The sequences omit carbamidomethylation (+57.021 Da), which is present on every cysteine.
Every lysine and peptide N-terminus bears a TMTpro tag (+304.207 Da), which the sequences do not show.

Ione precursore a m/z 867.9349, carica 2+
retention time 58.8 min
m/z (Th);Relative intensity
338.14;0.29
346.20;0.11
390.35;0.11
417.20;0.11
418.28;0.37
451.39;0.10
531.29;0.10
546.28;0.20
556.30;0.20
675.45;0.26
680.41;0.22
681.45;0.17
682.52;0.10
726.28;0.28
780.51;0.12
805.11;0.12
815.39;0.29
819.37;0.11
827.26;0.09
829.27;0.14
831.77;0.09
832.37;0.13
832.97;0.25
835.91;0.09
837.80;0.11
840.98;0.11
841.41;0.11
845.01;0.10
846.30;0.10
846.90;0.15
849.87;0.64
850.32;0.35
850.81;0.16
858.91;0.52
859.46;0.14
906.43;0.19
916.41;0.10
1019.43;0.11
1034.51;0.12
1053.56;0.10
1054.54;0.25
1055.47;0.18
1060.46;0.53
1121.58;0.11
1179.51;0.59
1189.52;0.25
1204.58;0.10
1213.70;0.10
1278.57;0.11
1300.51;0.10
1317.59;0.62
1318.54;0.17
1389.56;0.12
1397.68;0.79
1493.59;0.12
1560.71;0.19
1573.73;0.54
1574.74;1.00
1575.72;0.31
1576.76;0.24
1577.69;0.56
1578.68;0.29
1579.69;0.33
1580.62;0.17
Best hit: LQEGSSGASFEYR [0.99]
PTMs: only the fixed ones; Elemental formula: C69[13C]7H116N18[15N]2O26; Error: +0.4 ppm
Fragment matches: 338.14 y2; 829.27 y7; 916.41 y8; 1060.46 y10; 1189.52 y11; 1317.59 y12; 418.28 b1; 546.28 b2; 675.45 b3; 819.37 b5; 906.43 b6; 1034.51 b8; 1121.58 b9; 1397.68 b11; 1560.71 b12; 1300.51 y12-NH3; 390.35 a1; 858.91 parent-H2O²⁺; 1318.54 y12 13C

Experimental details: organism=Streptomyces formicae. Sample conditions: material: whole-cell biomass; medium: SFM agar; time: 5 days growth. The protein sample was treated with trypsin for digestion. Acquisition: CID on Orbitrap Eclipse. Fragment m/z values are accurate only to about 0.5.